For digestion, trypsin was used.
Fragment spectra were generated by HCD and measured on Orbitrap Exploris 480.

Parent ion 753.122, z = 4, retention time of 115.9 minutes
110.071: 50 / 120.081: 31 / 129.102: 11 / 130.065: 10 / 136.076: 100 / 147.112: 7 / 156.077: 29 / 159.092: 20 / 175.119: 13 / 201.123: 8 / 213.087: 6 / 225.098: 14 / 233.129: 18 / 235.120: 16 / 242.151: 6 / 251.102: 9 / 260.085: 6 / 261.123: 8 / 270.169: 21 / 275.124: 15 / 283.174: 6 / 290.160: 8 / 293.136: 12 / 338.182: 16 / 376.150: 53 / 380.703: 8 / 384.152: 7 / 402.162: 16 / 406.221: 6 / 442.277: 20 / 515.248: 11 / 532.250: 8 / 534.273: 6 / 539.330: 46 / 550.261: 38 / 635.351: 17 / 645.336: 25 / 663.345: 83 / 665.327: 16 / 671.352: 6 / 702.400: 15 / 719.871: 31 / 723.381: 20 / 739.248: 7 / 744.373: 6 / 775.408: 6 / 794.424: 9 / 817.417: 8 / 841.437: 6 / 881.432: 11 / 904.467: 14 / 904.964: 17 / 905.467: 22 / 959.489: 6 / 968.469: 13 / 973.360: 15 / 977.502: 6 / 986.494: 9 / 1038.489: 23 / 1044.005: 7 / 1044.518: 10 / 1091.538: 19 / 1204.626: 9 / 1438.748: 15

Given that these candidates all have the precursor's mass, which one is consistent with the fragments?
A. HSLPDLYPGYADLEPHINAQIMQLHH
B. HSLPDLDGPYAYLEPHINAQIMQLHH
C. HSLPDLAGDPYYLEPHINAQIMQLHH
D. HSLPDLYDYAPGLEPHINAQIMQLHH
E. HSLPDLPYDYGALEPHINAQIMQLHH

Final answer: E, HSLPDLPYDYGALEPHINAQIMQLHH.

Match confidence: very strong
Matched peaks: immonium H 110.071, y3+++ 136.076, y1 156.077, int SL 201.123, int PD 213.087, b2 225.098, int PY-CO 233.129, int PH 235.120, int QI 242.151, int PY 261.123, y2-H2O 275.124, y2 293.136, b3 338.182, int PYD 376.150, b7++ 380.703, y3 406.221, b5-H2O 532.250, y4 534.273, b5 550.261, a6 635.351, b6-H2O 645.336, b6 663.345, y5 665.327, y11++ 671.352, y12++ 719.871, y16++ 904.964, y16++ 13C 905.467, y8 977.502, y17++ 986.494, b9 1038.489, y18++ 1044.005, y9 1091.538, y10 1204.626, y12 1438.748